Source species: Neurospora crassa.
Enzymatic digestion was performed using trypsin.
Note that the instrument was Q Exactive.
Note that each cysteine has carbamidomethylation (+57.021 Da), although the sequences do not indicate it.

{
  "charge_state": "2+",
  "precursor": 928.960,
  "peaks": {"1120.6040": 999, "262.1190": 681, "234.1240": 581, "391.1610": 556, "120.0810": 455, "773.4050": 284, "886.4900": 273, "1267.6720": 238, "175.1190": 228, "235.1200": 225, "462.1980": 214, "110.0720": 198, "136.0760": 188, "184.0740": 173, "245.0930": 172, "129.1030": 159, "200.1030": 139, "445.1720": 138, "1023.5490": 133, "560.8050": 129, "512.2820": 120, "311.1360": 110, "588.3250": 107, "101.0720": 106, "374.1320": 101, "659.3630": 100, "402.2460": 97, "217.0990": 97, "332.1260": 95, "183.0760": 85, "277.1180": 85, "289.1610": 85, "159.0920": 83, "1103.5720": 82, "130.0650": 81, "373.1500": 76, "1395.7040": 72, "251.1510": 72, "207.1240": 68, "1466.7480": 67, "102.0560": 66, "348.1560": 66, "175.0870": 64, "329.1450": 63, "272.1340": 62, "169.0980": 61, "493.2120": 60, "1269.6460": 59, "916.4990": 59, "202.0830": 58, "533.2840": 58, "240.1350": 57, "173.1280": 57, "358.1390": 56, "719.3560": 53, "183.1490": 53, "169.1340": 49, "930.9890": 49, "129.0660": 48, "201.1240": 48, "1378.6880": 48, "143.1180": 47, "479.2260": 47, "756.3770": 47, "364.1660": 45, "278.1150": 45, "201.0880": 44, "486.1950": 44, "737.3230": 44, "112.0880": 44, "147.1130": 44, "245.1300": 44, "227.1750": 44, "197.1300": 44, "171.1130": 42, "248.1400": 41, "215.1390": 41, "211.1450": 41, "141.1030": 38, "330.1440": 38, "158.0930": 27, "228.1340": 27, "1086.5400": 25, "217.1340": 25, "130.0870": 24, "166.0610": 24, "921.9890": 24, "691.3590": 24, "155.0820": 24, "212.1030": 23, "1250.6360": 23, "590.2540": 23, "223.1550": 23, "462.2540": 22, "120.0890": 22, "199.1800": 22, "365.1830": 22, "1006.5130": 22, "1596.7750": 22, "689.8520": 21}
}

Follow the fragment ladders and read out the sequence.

With a charge of 2+, the precursor at m/z 928.960 amounts to 1855.905 Da as a neutral molecule.

y ladder, read from the C-terminal end, beginning with water plus a proton (19.018):
y1 175.1190: +156.1012 = R
y2 289.1610: +114.0420 = N
y3 402.2460: +113.0850 = L/I
y4 588.3250: +186.0790 = W
y5 659.3630: +71.0380 = A
y6 773.4050: +114.0420 = N
y7 886.4900: +113.0850 = L/I
y8 1023.5490: +137.0590 = H
y9 1120.6040: +97.0550 = P
y10 1267.6720: +147.0680 = F
The last y ion falls 589.24 short of MH+, which corresponds to an open gap

b ladder as read from the N-terminus, with a proton (1.007) as the base:
b2 262.1190: +261.1117 = perhaps F + N (order unknown)
b3 391.1610: +129.0420 = E
b4 462.1980: +71.0370 = A
b5 590.2540: +128.0560 = Q
b6 737.3230: +147.0690 = F

Reading, N- to C-terminus: [261.1117 Da]EAQFPHLNAWLNR (unresolved stretches are given as masses). I and L are not distinguished.

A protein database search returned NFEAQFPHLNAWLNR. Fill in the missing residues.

261.1117 Da is NF, whose residues add up to 261.111.
Its calculated mass is 1855.912 Da, and the precursor gives 1855.905.

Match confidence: 0.99
Matched peaks:
1120.6040,y9
262.1190,b2
234.1240,a2
391.1610,b3
120.0810,imm(F)
773.4050,y6
886.4900,y7
1267.6720,y10
175.1190,y1
235.1200,PH internal
462.1980,b4
110.0720,imm(H)
245.0930,b2-NH3
200.1030,AQ internal
445.1720,b4-NH3
1023.5490,y8
560.8050,y9++
512.2820,y8++
311.1360,EAQ-H2O internal
588.3250,y4
101.0720,imm(Q)
374.1320,b3-NH3
659.3630,y5
402.2460,y3
183.0760,EA-H2O internal
277.1180,FE internal
289.1610,y2
159.0920,imm(W)
1103.5720,y9-NH3
373.1500,b3-H2O
251.1510,HL internal
207.1240,PH-CO internal
102.0560,imm(E)
348.1560,FEA internal
329.1450,EAQ internal
272.1340,y2-NH3
533.2840,PHLNA internal
756.3770,y6-NH3
201.0880,EA internal
737.3230,b6
112.0880,imm(R-NH3)
245.1300,FP internal
330.1440,FEA-H2O internal
158.0930,y1-NH3
228.1340,LN internal
217.1340,FP-CO internal
1250.6360,y10-NH3
590.2540,b5
223.1550,HL-CO internal
1006.5130,y8-NH3
689.8520,y11-NH3++